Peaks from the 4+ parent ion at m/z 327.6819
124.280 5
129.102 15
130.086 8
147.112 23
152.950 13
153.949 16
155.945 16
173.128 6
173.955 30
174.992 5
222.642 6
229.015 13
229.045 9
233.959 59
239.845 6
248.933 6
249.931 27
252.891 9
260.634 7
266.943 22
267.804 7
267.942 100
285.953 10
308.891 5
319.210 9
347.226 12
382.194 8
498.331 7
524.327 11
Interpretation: KDHRPETPSIK [strong]
PTMs: none
Elemental formula: C56H94N18O18
Calculated monoisotopic mass: 1306.6993 Da
Mass error: -0.7 ppm
Intensity explained: 17%
Bonds covered: 4 of 10
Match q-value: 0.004
Protein match: PH and SEC7 domain-containing protein 3 (PSD3, Q9NYI0)
Organism: Homo sapiens
Measured neutral mass: 1306.698 Da
Peaks accounted for: y1-H2O 129.102, y1-NH3 130.086, y1 147.112, y4(2+) 222.642, b4-NH3(2+) 260.634, y3 347.226, b6(2+) 382.194

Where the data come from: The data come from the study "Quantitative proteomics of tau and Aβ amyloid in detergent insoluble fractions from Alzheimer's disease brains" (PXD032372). The biological material was derived from Homo sapiens. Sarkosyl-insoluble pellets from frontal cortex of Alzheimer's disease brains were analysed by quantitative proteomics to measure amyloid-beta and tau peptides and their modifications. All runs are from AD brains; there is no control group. The sample: material: frontal cortex; clinical group: Alzheimer's disease. Digestion protease: trypsin. Data were collected with HCD fragmentation on Orbitrap Eclipse.